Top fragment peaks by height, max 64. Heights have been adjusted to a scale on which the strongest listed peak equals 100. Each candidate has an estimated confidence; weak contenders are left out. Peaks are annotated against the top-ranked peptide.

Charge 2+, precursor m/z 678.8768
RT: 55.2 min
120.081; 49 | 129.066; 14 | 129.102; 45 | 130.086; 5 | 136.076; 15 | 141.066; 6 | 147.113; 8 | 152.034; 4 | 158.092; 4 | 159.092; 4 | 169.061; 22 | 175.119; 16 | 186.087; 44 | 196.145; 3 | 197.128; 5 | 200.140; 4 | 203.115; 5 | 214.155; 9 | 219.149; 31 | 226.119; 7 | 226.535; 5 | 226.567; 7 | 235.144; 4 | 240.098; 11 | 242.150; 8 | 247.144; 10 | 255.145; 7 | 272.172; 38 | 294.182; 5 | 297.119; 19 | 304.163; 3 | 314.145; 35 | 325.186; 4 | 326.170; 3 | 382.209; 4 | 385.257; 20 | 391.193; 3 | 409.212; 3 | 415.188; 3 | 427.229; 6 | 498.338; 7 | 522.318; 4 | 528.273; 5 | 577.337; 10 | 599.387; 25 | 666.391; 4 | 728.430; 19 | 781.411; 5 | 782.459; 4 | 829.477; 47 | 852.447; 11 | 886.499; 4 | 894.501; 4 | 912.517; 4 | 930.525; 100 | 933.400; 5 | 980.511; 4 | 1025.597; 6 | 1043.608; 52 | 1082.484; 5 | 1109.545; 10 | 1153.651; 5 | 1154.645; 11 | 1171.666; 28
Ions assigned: 175.119: y1, 272.172: y2, 385.257: y3, 498.338: y4, 599.387: y5, 728.430: y6, 829.477: y7, 930.525: y8, 1043.608: y9, 1171.666: y10, 186.087: b2, 314.145: b3, 427.229: b4, 528.273: b5, 255.145: y2-NH3, 912.517: y8-H2O, 1025.597: y9-H2O, 1153.651: y10-H2O, 1154.645: y10-NH3, 577.337: y10-H2O++, 169.061: b2-NH3, 297.119: b3-NH3, 158.092: a2, 214.155: internal-QL-CO, 242.150: internal-QL
Interpretation: GQQLTTETILPR
Probability: 0.99
Alternatives: none
Modified residues: none; Chemical formula: C58H101N17O20; Calculated monoisotopic mass: 1355.7409 Da; Error: -1.3 ppm; Share of listed intensity explained: 62%; Bond coverage: 10 of 11; Protein: DNA-directed RNA polymerase subunit beta' (rpoC, H9UF08); Location: 304-315; Species: Fervidobacterium pennivorans; Neutral mass: 1355.739 Da; Stretches of unproven order: G1-Q2

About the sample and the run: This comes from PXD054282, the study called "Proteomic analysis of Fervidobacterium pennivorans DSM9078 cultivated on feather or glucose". The sample comes from Fervidobacterium pennivorans DSM 9078. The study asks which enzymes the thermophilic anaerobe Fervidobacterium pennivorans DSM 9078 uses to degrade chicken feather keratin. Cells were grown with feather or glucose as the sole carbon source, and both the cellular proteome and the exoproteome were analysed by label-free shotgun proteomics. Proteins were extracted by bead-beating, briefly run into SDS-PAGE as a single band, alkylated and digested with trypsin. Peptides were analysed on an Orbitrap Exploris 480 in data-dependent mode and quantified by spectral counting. Experimental condition: strain: DSM 9078; genome: CP003260. Proteins were subjected to digestion with trypsin. Spectrometer: Orbitrap Exploris 480.